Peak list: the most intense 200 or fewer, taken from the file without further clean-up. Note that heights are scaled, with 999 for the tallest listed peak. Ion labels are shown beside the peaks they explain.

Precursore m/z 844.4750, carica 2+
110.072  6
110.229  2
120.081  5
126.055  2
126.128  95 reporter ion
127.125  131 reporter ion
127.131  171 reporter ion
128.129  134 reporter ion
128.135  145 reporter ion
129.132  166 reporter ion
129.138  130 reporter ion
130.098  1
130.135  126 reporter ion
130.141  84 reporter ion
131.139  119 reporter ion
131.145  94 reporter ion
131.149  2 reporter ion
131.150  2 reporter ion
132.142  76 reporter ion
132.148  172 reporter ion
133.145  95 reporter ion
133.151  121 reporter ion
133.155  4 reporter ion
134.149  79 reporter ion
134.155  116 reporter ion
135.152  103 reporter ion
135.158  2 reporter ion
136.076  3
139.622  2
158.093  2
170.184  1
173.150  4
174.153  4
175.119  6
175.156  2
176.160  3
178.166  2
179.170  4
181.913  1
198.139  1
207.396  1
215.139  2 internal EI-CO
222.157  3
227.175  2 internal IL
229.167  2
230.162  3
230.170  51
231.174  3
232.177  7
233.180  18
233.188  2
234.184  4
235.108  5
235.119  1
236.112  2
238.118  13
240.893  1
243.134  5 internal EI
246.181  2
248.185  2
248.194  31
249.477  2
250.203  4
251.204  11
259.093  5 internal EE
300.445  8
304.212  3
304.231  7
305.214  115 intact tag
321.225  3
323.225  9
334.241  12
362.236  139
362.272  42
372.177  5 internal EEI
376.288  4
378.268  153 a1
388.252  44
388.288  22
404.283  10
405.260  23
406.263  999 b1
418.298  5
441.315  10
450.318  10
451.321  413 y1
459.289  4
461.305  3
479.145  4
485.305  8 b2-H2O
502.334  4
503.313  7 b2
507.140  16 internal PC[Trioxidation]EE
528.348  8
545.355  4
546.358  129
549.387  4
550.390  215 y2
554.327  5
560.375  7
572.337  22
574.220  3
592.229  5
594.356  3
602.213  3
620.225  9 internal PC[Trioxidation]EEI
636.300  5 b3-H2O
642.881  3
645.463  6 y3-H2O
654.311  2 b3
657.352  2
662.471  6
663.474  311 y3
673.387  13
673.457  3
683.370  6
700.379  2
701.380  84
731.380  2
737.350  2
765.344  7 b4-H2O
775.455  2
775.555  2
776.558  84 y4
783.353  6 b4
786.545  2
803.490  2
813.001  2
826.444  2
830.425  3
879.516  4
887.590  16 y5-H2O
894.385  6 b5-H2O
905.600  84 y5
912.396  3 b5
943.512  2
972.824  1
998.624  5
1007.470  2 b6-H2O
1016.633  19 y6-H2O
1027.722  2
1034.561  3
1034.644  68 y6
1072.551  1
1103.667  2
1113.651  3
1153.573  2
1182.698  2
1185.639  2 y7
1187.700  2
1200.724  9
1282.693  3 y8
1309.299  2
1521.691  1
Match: [TMTpro]-TPC[Trioxidation]EEILVK[TMTpro] (fairly confident)
Formula: C61[13C]14H128N12[15N]4O24S
Theoretical neutral mass: 1686.9359 Da
Error: -0.3 ppm
Matched intensity: 83%
Protein match: Filamin-A (FLNA, P21333)
Position in protein: 2599-2607
Residues whose order the peaks leave open: none

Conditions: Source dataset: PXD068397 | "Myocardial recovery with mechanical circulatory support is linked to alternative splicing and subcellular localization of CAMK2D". Organism of origin: Homo sapiens. Cleavage enzyme: trypsin. Source instrument: Q Exactive HF-X. The software merged each recognised isotope cluster into one peak at charge 1.